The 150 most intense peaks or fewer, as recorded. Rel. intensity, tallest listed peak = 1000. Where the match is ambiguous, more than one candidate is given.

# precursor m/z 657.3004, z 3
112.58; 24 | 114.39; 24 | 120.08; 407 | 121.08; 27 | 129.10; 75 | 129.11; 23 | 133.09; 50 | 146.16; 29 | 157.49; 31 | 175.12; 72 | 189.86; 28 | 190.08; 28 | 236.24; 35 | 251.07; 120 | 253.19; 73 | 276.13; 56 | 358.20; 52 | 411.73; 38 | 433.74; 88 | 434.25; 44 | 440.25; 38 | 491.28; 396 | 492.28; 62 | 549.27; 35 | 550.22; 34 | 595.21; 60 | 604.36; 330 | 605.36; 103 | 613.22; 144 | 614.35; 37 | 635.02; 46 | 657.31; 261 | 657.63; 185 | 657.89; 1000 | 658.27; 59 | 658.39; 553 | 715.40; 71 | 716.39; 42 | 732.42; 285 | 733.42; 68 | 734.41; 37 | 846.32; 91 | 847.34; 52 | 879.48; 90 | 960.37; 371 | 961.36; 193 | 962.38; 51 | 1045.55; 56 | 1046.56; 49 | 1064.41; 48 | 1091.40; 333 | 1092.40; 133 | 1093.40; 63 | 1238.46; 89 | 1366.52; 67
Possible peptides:
* (pyro)-QSSSSRDDNMFQIGKMR (99%)
Calculated monoisotopic mass: 1968.8782 Da; Share of listed intensity explained: 51%; Bonds covered: 8 of 16; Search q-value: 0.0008; Protein: Activated RNA polymerase II transcriptional coactivator p15 (SUB1, P53999); Protein positions: 54-70; Taxon: Homo sapiens
Assignments: imm. F = 120.08; imm. F+i = 121.08; imm. R = 129.11; y1 = 175.12; internal FQ = 276.13; y6-NH3^2 = 358.20; y3 = 434.25; y7^2 = 440.25; y4 = 491.28; y4+i = 492.28; y5 = 604.36; y5+i = 605.36; y6-NH3 = 715.40; y6 = 732.42; y6+i = 733.42; b8 = 846.32; y7 = 879.48; b9 = 960.37; b9+i = 961.36; b10 = 1091.40; b10+i = 1092.40; b10+2i = 1093.40; b11 = 1238.46; b12 = 1366.52

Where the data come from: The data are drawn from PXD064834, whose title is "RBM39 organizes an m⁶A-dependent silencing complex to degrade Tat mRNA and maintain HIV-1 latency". Biological source: Homo sapiens. Sample details: strain: J-Lat 10.6 (latently HIV-1-infected Jurkat); material: cell lysate; extract: RNA pull-down eluate. The peptides come from proteins digested with trypsin. The spectra come from Orbitrap Fusion Lumos, and fragmentation was by HCD.